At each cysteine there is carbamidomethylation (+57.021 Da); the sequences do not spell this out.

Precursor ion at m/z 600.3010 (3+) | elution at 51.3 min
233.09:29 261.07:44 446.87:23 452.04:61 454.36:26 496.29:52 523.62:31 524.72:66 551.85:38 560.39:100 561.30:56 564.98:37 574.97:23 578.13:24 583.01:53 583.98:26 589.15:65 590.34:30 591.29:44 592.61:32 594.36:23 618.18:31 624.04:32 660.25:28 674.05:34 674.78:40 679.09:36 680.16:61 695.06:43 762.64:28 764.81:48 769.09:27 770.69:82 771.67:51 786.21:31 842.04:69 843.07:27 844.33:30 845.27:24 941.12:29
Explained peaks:
452.04,y3
564.98,y4
679.09,y5
454.36,y7++
560.39,y9++
769.09,y13++
680.16,b6
446.87,b8++
496.29,b9++
618.18,b11++
674.78,b12++
594.36,parent-H2O+++
Candidates: {"FNPHALPDVENINYR": 0.99}
Mods: none
Share of listed intensity explained: 32%
Bonds covered: 7 of 14
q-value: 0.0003
Neutral mass: 1797.881 Da

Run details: Peptides were produced with trypsin as the protease. Frag. method: CID. Low-resolution MS/MS; allow 0.5 m/z on fragment masses.